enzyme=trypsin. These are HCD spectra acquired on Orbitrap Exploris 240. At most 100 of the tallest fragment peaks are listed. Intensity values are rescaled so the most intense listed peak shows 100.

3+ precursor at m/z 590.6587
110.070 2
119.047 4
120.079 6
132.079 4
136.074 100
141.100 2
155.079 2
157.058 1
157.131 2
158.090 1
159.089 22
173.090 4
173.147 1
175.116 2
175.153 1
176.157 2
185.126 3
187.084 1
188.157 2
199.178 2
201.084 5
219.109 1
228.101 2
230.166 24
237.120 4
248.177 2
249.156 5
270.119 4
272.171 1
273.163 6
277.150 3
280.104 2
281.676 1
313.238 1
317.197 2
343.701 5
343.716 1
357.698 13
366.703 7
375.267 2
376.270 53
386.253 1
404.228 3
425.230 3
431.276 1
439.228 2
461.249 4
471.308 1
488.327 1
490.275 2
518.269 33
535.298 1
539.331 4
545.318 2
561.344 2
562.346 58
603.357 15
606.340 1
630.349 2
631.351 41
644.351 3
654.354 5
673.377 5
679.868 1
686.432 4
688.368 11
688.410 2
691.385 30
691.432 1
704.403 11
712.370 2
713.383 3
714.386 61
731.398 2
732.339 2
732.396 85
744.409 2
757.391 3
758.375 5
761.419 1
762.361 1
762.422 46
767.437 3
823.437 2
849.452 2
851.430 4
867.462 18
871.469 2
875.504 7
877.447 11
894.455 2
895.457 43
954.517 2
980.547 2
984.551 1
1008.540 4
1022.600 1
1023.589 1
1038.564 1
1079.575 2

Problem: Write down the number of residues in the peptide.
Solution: The peptide has 12 residues.

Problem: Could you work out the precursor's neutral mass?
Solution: First m/z − 1.00728, then × 3: 1768.954 Da.

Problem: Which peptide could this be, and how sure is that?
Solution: {"[TMT6plex]-SSGGLTYIAEWK[TMT6plex]": "99%"}

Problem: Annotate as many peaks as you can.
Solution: immonium Y = 136.074, b6 = 732.396, b6-H2O = 714.386, y2 = 562.346, y1 = 376.270, y4 = 762.422, b7 = 895.457, b5 = 631.351, b4 = 518.269, y3 = 691.385, whole tag = 230.166, immonium W = 159.089, a7 = 867.462, a5 = 603.357, b7-H2O = 877.447, a6 = 704.403, y5 = 875.504, y2-NH3++ = 273.163, internal AE = 201.084, y3-H2O = 673.377, internal YI-CO = 249.156, b8 = 1008.540, internal AE-CO = 173.090, b3 = 461.249, internal IA = 185.126, b2 = 404.228, internal YI = 277.150, b1 = 317.197, internal IA-CO = 157.131, y2-NH3 = 545.318, a4 = 490.275, b9 = 1079.575, a8 = 980.547, y4-H2O = 744.409, y2++ = 281.676, y6 = 1038.564